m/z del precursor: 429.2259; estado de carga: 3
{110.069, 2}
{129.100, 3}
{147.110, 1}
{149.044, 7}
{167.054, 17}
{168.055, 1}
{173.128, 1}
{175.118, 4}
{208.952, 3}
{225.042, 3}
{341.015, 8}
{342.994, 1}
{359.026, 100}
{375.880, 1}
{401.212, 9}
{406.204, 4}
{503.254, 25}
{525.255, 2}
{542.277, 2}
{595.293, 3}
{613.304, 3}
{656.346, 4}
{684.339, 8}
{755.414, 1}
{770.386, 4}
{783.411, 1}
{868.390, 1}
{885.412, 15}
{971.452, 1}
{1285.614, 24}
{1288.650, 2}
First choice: SRPAGGSAVPSSGR
Match probability: 90%
Lower-ranked matches: none
Mods: none | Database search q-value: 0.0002 | Observed mass: 1284.656 Da
Assigned peaks:
175.118,y1
406.204,y4
503.254,y5
595.293,b7-H2O
613.304,b7
656.346,a8
684.339,b8
755.414,a9
783.411,b9

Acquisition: Organism: Homo sapiens. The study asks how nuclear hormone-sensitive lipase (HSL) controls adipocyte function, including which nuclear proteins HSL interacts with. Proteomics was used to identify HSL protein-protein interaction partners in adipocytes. S-trap trypsin digestion overnight; nanoLC-MS/MS on UltiMate 3000 with C18 column, 60 min gradient; Q Exactive Plus data-dependent acquisition, top 10 HCD, Orbitrap MS1 70000 and MS2 17500 resolution. The enzyme used for digestion was trypsin. Processing: isotope clusters collapsed and converted to charge 1; other peaks left as measured.